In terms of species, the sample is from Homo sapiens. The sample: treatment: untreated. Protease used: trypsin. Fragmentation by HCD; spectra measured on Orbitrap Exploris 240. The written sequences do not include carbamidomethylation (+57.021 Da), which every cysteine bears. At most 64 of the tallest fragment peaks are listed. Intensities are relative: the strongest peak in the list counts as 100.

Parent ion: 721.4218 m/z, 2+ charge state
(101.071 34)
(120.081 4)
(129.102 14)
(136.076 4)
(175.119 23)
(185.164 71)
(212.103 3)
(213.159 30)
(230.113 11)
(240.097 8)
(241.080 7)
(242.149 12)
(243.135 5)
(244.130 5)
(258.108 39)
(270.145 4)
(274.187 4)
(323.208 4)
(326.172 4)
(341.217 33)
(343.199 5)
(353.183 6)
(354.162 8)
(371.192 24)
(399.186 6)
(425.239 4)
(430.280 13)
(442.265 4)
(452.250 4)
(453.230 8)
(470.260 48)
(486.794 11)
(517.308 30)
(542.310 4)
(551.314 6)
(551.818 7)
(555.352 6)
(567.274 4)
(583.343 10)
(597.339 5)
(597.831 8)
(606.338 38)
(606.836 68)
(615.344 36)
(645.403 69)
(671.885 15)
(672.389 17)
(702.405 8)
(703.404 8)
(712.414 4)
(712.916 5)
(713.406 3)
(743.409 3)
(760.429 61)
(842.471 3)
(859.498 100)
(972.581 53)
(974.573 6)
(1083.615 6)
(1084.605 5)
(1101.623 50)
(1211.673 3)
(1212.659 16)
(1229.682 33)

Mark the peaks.
101.071	imm(Q)
175.119	y1
185.164	a2
213.159	b2
230.113	int(QE-CO)
240.097	int(QE-H2O)
242.149	int(IQ)
243.135	int(EI)
244.130	int(DK)
258.108	int(QE)
274.187	y2
323.208	y6++
341.217	b3
343.199	int(VDK)
353.183	int(IQE-H2O)
371.192	int(IQE)
430.280	y4
442.265	a4
452.250	b4-H2O
453.230	b4-NH3
470.260	b4
486.794	y9++
517.308	y5
542.310	y10-H2O++
551.314	y10++
551.818	y10++ isotope
555.352	a5
583.343	b5
606.338	y11-H2O++
606.836	y11-NH3++
615.344	y11++
645.403	y6
671.885	y12++
672.389	y12++ isotope
712.414	prec-H2O++
712.916	prec-H2O++ isotope
743.409	y7-NH3
760.429	y7
842.471	y8-NH3
859.498	y8
972.581	y9
1083.615	y10-H2O
1084.605	y10-NH3
1101.623	y10
1211.673	y11-H2O
1212.659	y11-NH3
1229.682	y11

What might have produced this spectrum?
VIQEIVDKSGVVR
Confidence: confident